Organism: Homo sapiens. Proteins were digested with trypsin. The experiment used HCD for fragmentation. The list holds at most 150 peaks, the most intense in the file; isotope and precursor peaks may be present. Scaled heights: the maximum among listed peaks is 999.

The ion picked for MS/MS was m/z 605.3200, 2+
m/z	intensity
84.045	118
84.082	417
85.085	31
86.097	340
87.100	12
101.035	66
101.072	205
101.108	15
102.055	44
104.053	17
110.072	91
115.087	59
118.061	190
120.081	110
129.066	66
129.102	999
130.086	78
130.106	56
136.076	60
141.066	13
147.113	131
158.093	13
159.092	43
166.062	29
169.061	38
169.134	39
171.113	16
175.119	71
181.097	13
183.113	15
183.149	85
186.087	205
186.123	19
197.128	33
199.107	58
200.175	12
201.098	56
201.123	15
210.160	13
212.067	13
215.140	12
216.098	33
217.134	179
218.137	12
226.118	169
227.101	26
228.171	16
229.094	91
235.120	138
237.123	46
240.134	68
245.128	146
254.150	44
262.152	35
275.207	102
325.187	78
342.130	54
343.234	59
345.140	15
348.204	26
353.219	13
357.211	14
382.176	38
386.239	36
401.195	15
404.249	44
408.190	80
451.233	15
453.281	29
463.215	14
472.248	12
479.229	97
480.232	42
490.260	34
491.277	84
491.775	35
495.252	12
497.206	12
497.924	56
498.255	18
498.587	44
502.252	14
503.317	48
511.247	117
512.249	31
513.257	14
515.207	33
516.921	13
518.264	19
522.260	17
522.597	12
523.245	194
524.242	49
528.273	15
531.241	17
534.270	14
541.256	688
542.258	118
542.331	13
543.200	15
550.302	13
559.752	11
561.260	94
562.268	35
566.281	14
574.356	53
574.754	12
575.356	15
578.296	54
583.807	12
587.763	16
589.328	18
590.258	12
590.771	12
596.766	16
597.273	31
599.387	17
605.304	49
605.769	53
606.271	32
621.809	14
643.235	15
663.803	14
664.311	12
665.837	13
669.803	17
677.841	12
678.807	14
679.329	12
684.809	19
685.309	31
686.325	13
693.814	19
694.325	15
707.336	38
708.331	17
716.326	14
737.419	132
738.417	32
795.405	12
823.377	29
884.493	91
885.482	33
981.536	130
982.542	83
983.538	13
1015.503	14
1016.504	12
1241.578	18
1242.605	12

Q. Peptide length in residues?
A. Peptide length = 10 residues.

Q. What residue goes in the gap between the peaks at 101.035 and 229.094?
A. Gap of 128.059 observed, consistent with residue mass 128.059 for glutamine (Q).

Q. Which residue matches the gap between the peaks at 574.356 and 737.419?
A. The match is tyrosine (Y): gap 163.063, residue mass 163.063.

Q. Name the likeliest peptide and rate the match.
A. [Carbamyl]-GQPFYAVEKK
Probability: 99%
Runners-up: none found

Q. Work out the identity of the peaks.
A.
imm. E-18	84.045
imm. K-17	84.082
imm. K-17 isotope	85.085
b1	101.035
imm. Q	101.072
imm. K	101.108
imm. E	102.055
imm. F	120.081
y1-18	129.102
y1-17	130.086
y1-18 isotope	130.106
imm. Y	136.076
y1	147.113
a2	201.098
b2-17	212.067
b2	229.094
y2	275.207
y3-18	386.239
y3	404.249
y8^2+	491.277
y8^2+ isotope	491.775
y4	503.317
y5	574.356
y5 isotope	575.356
y6	737.419
y6 isotope	738.417
y7	884.493
y8	981.536
y8 isotope	982.542
y8 2nd isotope	983.538